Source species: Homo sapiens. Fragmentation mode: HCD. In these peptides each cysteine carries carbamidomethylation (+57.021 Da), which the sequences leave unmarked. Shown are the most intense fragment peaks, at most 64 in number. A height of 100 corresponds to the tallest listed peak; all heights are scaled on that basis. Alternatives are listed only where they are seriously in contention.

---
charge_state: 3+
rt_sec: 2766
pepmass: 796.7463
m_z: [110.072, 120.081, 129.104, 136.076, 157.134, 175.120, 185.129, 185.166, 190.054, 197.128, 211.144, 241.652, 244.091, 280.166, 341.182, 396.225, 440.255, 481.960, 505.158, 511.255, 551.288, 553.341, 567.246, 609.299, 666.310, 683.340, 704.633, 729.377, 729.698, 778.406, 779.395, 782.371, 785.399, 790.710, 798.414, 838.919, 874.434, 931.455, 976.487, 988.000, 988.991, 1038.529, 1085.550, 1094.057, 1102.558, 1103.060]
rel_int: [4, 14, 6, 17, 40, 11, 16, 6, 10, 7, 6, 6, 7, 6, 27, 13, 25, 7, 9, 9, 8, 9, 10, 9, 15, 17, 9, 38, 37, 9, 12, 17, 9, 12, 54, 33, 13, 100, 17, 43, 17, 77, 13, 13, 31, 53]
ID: ALQTINALEEESRGFPTQVER - 0.90
Modifications: none; Monoisotopic mass: 2387.2081 Da; Error: +3.8 ppm; Share of listed intensity explained: 56%; Protein match: TIR domain-containing adapter molecule 2 (TICAM2, Q86XR7); Protein's organism: Homo sapiens; Residues whose order the peaks leave open: A1-L2, E9-F15, P16-E20
Peaks accounted for: 175.12 y1, 729.38 y6, 782.37 y13(2+), 838.92 y14(2+), 874.43 y15(2+), 931.46 y16(2+), 988.00 y17(2+), 1038.53 y18(2+), 1102.56 y19(2+), 185.13 b2, 1094.06 y19-17(2+), 396.23 b4-18, 157.13 a2, 120.08 imm F, 1103.06 y19(2+) iso1